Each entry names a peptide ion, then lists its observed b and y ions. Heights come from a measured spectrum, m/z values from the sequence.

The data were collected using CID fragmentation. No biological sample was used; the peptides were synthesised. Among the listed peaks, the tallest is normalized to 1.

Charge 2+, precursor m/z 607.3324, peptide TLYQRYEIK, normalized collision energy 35
215.139 0.05 b2
260.197 0.33 y2
331.685 0.01 b5^2+
378.202 0.01 b3
389.239 0.01 y3
413.216 0.01 b6^2+
418.735 0.01 y6^2+
477.738 0.04 b7^2+
500.267 0.34 y7^2+
506.261 0.01 b4
534.280 0.02 b8^2+
552.303 0.05 y4
556.809 0.10 y8^2+
662.362 0.07 b5
708.404 0.09 y5
825.425 0.06 b6
836.462 0.13 y6
954.468 1.00 b7
999.526 0.30 y7
1067.552 0.42 b8
1112.610 0.01 y8

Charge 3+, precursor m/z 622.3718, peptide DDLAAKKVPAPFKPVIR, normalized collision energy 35
175.119 0.01 y1
194.139 0.01 y3^2+
231.061 0.04 b2
288.203 0.14 y2
306.713 0.03 y5^2+
344.145 0.18 b3
380.247 0.01 y6^2+
387.271 0.04 y3
415.182 0.10 b4
421.243 0.03 b8^2+
428.774 0.98 y7^2+
464.292 0.08 y8^2+
469.769 0.03 b9^2+
484.324 0.84 y4
486.219 0.18 b5
505.287 0.08 b10^2+
512.819 0.31 y9^2+
553.814 0.04 b11^2+
562.353 0.27 y10^2+
612.419 0.34 y5
614.314 0.04 b6
626.400 0.09 y11^2+
627.348 0.05 b12^2+
690.448 0.34 y12^2+
691.396 0.44 b13^2+
725.966 0.44 y13^2+
739.922 0.04 b14^2+
742.409 0.12 b7
759.488 0.26 y6
761.485 0.39 y14^2+
789.456 0.03 b15^2+
818.027 0.08 y15^2+
841.478 0.24 b8
845.998 0.09 b16^2+
856.540 1.00 y7
875.541 0.01 y16^2+
927.577 0.07 y8
938.531 0.01 b9
1009.568 0.18 b10
1024.630 0.31 y9
1106.620 0.01 b11
1123.699 0.04 y10
1251.794 0.01 y11
1253.689 0.01 b12
1381.784 0.01 b13

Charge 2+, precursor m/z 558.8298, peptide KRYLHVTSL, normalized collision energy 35
219.134 0.11 y2
281.179 0.01 b4^2+
285.203 0.05 b2
320.182 0.13 y3
335.200 0.01 y6^2+
349.708 0.13 b5^2+
399.243 0.58 b6^2+
419.250 0.07 y4
448.267 0.04 b3
449.767 1.00 b7^2+
493.283 0.84 b8^2+
494.782 0.08 y8^2+
561.351 0.02 b4
669.393 0.02 y6
698.410 0.43 b5
797.478 0.73 b6
832.456 0.04 y7
898.526 0.04 b7
985.558 0.01 b8
988.557 0.03 y8

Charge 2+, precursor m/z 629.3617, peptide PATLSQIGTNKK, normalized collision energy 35
270.145 0.25 b3
275.208 0.05 y2
330.706 0.01 y6^2+
383.229 0.13 b4
389.251 0.07 y3
438.251 0.07 y8^2+
470.261 0.10 b5
490.298 0.14 y4
494.793 0.08 y9^2+
545.317 0.91 y10^2+
547.320 0.72 y5
556.309 0.10 b11^2+
580.835 0.40 y11^2+
598.320 0.41 b6
660.404 0.38 y6
711.404 0.25 b7
768.425 0.04 b8
788.462 0.23 y7
869.473 0.05 b9
875.495 1.00 y8
983.516 0.09 b10
988.579 0.26 y9
1089.626 0.28 y10
1111.611 0.17 b11
1160.663 0.06 y11

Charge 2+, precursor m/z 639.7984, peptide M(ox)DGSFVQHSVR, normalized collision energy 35
263.070 0.07 b2
274.187 0.07 y2
313.672 0.01 y5^2+
320.091 0.04 b3
361.219 0.24 y3
363.206 0.01 y6^2+
407.123 0.06 b4
436.741 0.05 y7^2+
480.257 0.04 y8^2+
498.278 0.41 y4
503.208 0.01 b9^2+
508.767 1.00 y9^2+
552.743 0.01 b10^2+
554.192 0.05 b5
566.281 0.04 y10^2+
626.337 0.52 y5
653.260 0.04 b6
725.405 0.29 y6
781.319 0.06 b7
872.474 0.25 y7
918.377 0.12 b8
959.506 0.09 y8
1005.409 0.03 b9
1016.527 0.11 y9
1104.478 0.06 b10
1131.554 0.04 y10

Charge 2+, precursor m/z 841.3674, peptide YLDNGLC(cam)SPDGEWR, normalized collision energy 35
277.155 0.03 b2
361.198 0.28 y2
392.182 0.05 b3
423.691 0.01 y7^2+
490.241 0.03 y3
503.706 0.01 y8^2+
506.225 0.04 b4
547.262 0.41 y4
560.248 0.02 y9^2+
563.246 0.05 b5
588.759 0.02 y10^2+
645.780 0.05 y11^2+
662.289 0.09 y5
676.330 0.10 b6
703.294 0.17 y12^2+
759.342 0.83 y6
836.361 0.01 b7
846.374 0.22 y7
923.393 0.10 b8
1006.405 1.00 y8
1020.445 0.01 b9
1119.489 0.16 y9
1135.472 0.12 b10
1176.510 0.25 y10
1192.494 0.01 b11
1290.553 0.13 y11
1321.536 0.09 b12
1405.580 0.16 y12
1507.616 0.04 b13
1518.664 0.01 y13

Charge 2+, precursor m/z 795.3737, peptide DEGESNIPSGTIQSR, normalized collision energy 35
245.077 0.01 b2
262.151 0.01 y2
302.098 0.01 b3
390.210 0.02 y3
423.227 0.01 y8^2+
431.141 0.01 b4
479.769 0.01 y9^2+
503.294 0.02 y4
518.173 0.01 b5
580.307 0.01 y11^2+
604.341 0.01 y5
632.216 0.02 b6
661.363 0.02 y6
673.339 0.03 y13^2+
745.300 0.50 b7
748.395 0.02 y7
842.353 0.01 b8
845.448 1.00 y8
929.385 0.01 b9
958.532 0.05 y9
986.406 0.01 b10
1072.575 0.02 y10
1087.454 0.01 b11
1159.607 0.05 y11
1200.538 0.01 b12
1288.649 0.01 y12
1328.596 0.01 b13
1345.671 0.01 y13
1415.629 0.01 b14